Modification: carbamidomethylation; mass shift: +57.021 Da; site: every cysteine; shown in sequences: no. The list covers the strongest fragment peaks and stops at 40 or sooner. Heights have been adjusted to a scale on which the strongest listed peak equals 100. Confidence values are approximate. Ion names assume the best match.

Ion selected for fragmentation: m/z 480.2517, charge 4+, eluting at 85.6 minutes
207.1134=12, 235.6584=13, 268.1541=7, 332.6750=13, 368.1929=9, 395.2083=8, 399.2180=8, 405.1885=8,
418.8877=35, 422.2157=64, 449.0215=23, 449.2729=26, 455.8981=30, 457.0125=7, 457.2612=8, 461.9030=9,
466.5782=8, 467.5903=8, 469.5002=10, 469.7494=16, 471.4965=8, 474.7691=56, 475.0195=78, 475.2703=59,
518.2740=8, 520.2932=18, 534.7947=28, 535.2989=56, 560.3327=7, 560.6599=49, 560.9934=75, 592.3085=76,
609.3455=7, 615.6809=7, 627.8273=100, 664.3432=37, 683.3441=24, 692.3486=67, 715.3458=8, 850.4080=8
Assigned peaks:
399.2180	y6^2
534.7947	y9^2 +ISA
592.3085	y10^2 +D
395.2083	y10^3
627.8273	y11^2 +A
418.8877	y11^3
692.3486	y12^2 +E
461.9030	y12^3
422.2157	b3 +[Carbamyl]-HQL
535.2989	b4 +L
268.1541	b4^2
664.3432	b5 +E
332.6750	b5^2
368.1929	b6^2 +A
850.4080	b7 +D
683.3441	y12-H2O^2
405.1885	b3-NH3
518.2740	b4-NH3
Peptide matches:
#1 [Carbamyl]-HQLLEADISAHEDRLK | very low, 35%

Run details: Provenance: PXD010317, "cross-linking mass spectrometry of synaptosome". The sample is from Mus musculus. Experimental condition: run type: fraction series; strain: C57BL/6; material: cerebellum; extract: synaptosome fraction; treatment: DSSO cross-linking; fraction: SCX fraction 19. For digestion, trypsin was used. Tandem mass spectra were obtained on LTQ Orbitrap Elite by means of CID fragmentation.